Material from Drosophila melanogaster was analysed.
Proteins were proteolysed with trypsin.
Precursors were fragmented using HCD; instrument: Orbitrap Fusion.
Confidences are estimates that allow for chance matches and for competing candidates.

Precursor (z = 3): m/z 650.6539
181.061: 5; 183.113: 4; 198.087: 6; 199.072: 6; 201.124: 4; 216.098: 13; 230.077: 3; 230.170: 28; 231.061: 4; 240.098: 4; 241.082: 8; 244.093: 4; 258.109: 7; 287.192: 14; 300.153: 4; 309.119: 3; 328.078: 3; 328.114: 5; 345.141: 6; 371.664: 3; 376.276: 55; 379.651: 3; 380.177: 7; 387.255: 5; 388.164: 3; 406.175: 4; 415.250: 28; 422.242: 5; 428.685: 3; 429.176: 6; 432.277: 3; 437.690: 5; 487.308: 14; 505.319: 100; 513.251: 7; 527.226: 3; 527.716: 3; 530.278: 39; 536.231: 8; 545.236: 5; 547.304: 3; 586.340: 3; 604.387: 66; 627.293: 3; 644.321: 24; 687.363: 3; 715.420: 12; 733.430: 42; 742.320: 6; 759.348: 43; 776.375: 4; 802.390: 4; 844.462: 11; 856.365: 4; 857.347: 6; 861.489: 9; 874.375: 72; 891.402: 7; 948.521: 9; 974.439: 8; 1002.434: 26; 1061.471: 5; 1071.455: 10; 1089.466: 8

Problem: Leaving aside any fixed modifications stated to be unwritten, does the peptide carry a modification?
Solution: Yes, this peptide has a TMT 6/10/11-plex tag on the N-terminus and a TMT 6/10/11-plex tag on K13.

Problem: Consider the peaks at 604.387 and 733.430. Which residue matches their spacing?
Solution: Gap of 129.043 observed, consistent with residue mass 129.043 for glutamate (E).

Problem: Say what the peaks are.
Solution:
| m/z | ion |
|---|---|
| 198.087 | internal QS-H2O |
| 216.098 | internal QS |
| 230.077 | internal DN |
| 230.170 | intact tag |
| 231.061 | internal DD |
| 240.098 | internal QE-H2O |
| 244.093 | internal QD |
| 258.109 | internal QE |
| 287.192 | b1 |
| 345.141 | internal SQE |
| 376.276 | y1 |
| 387.255 | a2 |
| 415.250 | b2 |
| 422.242 | y5-H2O^2 |
| 487.308 | y2-H2O |
| 505.319 | y2 |
| 513.251 | b3-NH3 |
| 530.278 | b3 |
| 604.387 | y3 |
| 627.293 | b4-NH3 |
| 644.321 | b4 |
| 715.420 | y4-H2O |
| 733.430 | y4 |
| 742.320 | b5-NH3 |
| 759.348 | b5 |
| 844.462 | y5-NH3 |
| 856.365 | b6-H2O |
| 857.347 | b6-NH3 |
| 861.489 | y5 |
| 874.375 | b6 |
| 948.521 | y6 |
| 974.439 | a7 |
| 1002.434 | b7 |
| 1061.471 | a8 |
| 1071.455 | b8-H2O |
| 1089.466 | b8 |

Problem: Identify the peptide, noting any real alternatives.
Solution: [TMT6plex]-GQDNDDQSQEVEK[TMT6plex]
Confidence in the match: confident